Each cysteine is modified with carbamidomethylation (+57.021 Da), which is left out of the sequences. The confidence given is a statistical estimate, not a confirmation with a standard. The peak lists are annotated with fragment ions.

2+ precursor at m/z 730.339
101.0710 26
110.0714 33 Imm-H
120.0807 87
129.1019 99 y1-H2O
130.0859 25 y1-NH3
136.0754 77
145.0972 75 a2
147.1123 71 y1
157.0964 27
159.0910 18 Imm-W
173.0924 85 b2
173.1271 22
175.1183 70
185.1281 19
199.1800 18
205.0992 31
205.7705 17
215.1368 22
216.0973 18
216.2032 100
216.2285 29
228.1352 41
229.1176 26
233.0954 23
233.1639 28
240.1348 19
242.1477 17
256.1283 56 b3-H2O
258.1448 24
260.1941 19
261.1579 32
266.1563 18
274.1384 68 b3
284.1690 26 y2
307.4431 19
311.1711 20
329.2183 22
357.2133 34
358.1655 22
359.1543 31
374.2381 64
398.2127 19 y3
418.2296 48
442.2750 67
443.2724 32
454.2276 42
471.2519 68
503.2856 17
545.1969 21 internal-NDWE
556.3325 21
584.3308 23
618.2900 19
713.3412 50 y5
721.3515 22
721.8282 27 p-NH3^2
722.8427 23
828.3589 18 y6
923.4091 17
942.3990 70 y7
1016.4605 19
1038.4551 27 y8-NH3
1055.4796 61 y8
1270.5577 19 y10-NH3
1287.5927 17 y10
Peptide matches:
1) TATMLNDWENHK (confidence 99%)
Backbone bonds with an ion: 9 of 11
Precursor neutral mass: 1458.663 Da

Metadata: The proteins had been digested by trypsin. Acquisition: HCD on Q Exactive HF-X.